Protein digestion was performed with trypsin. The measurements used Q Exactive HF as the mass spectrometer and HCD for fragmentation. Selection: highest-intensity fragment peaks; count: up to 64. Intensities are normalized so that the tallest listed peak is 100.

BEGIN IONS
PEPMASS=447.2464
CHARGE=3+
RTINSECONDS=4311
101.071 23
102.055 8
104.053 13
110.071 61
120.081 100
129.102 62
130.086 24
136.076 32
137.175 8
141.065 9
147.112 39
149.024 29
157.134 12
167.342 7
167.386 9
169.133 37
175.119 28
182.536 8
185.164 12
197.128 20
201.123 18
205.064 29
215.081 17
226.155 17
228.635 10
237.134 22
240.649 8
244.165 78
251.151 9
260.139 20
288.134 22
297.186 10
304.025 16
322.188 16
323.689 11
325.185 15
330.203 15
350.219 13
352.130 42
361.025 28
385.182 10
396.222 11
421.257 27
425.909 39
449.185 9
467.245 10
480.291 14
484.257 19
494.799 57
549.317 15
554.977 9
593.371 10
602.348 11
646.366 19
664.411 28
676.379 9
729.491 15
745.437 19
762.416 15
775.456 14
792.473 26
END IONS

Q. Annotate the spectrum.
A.
| m/z | ion |
|---|---|
| 147.112 | y1 |
| 244.165 | y2 |
| 480.291 | y4 |
| 240.649 | y4²⁺ |
| 593.371 | y5 |
| 664.411 | y6 |
| 792.473 | y7 |
| 494.799 | y9²⁺ |
| 330.203 | y9³⁺ |
| 205.064 | b2 |
| 352.130 | b3 |
| 449.185 | b4 |
| 129.102 | y1-H2O |
| 130.086 | y1-NH3 |
| 226.155 | y2-H2O |
| 141.065 | b2-CH4SO |
| 288.134 | b3-CH4SO |
| 484.257 | b5-CH4SO |
| 425.909 | p-CH4SO³⁺ |
| 169.133 | internal-PV-CO |
| 197.128 | internal-PV |
| 237.134 | internal-HV |
| 251.151 | internal-IH |
| 322.188 | internal-AIH |
| 325.185 | internal-PVQ |
| 350.219 | internal-IHV |
| 396.222 | internal-PVQA |
| 421.257 | internal-AIHV |
| 646.366 | internal-PVQAIH |
| 101.071 | immonium Q |
| 104.053 | immonium M |
| 110.071 | immonium H |
| 120.081 | immonium F |

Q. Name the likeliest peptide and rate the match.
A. M[+15.9949]GFPVQAIHVPK
Estimated probability: 0.99